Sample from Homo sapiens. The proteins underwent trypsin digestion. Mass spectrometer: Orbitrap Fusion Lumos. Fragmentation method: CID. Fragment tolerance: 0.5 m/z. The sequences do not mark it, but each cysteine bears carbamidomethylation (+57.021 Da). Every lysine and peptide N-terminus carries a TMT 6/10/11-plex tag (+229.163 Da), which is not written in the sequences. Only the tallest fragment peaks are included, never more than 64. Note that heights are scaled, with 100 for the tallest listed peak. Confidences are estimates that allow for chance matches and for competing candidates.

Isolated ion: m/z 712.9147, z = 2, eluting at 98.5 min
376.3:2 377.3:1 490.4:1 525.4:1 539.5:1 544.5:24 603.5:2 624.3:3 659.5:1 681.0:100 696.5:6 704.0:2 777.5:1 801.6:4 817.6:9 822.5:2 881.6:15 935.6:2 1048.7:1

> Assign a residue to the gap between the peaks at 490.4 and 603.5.
Delta = 113.1; match: leucine or isoleucine (L/I) (residue mass 113.1).

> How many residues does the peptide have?
8 residues in total.

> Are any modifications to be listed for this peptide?
Yes. Modification list: oxidation on M1.

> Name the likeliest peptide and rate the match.
* M[Oxidation]LIYDPAK (secure)

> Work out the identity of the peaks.
376.3 = y1, 490.4 = b2, 544.5 = y3, 603.5 = b3, 704.0 = parent-H2O²⁺, 881.6 = b5

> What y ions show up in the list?
y1 and y3.